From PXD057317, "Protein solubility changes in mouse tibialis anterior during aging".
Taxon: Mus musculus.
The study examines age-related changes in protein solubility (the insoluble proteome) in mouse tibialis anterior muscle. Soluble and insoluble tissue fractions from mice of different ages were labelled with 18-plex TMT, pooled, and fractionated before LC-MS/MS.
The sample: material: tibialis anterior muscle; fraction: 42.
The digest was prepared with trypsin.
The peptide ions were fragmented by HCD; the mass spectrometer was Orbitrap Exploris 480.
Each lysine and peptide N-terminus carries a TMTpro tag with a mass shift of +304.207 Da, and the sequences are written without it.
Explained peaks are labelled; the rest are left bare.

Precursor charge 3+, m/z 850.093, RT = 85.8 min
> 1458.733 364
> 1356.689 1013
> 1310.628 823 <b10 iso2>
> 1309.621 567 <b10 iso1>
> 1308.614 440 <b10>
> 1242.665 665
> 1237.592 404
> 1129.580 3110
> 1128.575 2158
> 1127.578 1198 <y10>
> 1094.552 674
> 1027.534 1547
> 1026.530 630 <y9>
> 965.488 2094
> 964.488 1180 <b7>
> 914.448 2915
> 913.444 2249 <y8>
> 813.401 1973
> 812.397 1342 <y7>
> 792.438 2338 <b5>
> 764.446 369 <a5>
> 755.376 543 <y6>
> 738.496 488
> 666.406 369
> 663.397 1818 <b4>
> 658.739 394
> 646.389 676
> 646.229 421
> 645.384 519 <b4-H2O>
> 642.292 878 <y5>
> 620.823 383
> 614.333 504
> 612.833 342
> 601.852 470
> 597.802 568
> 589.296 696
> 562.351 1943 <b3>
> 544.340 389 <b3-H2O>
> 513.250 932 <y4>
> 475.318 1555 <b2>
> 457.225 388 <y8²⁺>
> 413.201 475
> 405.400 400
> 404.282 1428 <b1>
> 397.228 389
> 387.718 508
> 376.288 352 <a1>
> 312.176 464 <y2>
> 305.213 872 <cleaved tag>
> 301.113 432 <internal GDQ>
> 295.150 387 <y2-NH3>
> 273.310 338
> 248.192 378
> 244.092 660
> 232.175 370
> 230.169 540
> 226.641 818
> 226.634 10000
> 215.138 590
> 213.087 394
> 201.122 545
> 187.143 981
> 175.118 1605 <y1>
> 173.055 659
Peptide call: VASTEGDQTDITLTGLESNHR (confidence 99%)
Modifications: only the fixed ones
Formula: C99[13C]7H175N29[15N]2O41
Calculated mass: 2547.2737 Da
Backbone bonds with an ion: 16 of 20
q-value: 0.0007
Organism: Mus musculus